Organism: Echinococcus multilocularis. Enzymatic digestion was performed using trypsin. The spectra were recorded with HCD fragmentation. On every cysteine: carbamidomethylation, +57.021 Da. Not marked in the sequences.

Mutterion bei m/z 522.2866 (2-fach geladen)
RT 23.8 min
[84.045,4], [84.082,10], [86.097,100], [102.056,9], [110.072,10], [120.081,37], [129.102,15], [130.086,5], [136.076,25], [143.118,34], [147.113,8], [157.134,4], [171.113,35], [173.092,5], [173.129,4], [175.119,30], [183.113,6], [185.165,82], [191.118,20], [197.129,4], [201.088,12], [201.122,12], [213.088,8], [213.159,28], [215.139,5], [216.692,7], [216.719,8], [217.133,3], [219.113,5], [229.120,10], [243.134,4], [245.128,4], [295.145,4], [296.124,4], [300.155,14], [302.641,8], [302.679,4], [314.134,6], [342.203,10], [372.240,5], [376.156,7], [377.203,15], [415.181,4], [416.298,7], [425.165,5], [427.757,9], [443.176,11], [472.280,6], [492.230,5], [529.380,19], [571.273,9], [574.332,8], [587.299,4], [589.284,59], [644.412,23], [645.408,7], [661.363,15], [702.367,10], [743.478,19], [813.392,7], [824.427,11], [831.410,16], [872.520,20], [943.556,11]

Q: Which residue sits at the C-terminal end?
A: Lysine (K).

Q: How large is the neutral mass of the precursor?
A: 1042.559 Da, i.e. (m/z − 1.00728) × 2.

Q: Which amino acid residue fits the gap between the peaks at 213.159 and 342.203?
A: The spacing comes out at 129.044. That corresponds to glutamate (E), residue mass 129.043.

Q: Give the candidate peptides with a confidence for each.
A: LVEIPDTEK
ID confidence: 0.99

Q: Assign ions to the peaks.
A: 86.097 imm. L/I; 185.165 a2; 589.284 y5; 213.159 b2; 831.410 y7; 129.102 y1-H2O; 377.203 y3; 443.176 internal PDTE; 702.367 y6; 84.082 imm. K-NH3; 342.203 b3; 102.056 imm. E; 571.273 y5-H2O; 147.113 y1; 813.392 y7-H2O; 314.134 internal PDT; 130.086 y1-NH3; 492.230 y4; 295.145 y5²⁺; 84.045 imm. E-H2O; 296.124 internal PDT-H2O
Probable second peptide in the scan: VAEVDLLKR, charge 2, m/z 521.82; its peaks: 171.113 b2; 175.119 y1; 300.155 b3; 416.298 y3; 529.380 y4; 644.412 y5; 743.478 y6; 872.520 y7; 943.556 y8